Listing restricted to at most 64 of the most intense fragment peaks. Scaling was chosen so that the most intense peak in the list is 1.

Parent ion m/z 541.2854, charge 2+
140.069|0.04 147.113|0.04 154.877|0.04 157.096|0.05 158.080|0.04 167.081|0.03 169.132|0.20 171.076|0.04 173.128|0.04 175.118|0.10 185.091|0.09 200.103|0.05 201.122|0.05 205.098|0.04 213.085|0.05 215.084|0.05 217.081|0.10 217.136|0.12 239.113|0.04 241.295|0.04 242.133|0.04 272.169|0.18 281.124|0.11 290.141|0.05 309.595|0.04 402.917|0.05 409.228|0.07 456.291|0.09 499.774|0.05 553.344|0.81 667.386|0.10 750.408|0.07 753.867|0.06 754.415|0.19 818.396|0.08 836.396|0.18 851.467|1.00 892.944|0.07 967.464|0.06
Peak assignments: 175.118 [y1], 456.291 [y4], 553.344 [y5], 667.386 [y6], 754.415 [y7], 851.467 [y8], 213.085 [b2-18], 818.396 [b8-18], 157.096 [internal PS-28], 167.081 [internal PS-18], 185.091 [internal PS]
Candidates: {"ETPSNPPLAR": "99%"}
Molecular formula: C46H76N14O16; Calculated monoisotopic mass: 1080.5564 Da; Share of listed intensity explained: 57%; Bond coverage: 6 of 9; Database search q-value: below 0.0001; From protein: Acetyl-CoA carboxylase 2 (ACACB, O00763); Protein positions: 636-645; Protein's organism: Homo sapiens; Precursor neutral mass: 1080.556 Da; Order taken from the database: E1-T2, P7-A9

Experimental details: Sample source (organism): Homo sapiens. The digestion used trypsin. Recorded on Q Exactive. The software merged each recognised isotope cluster into one peak at charge 1.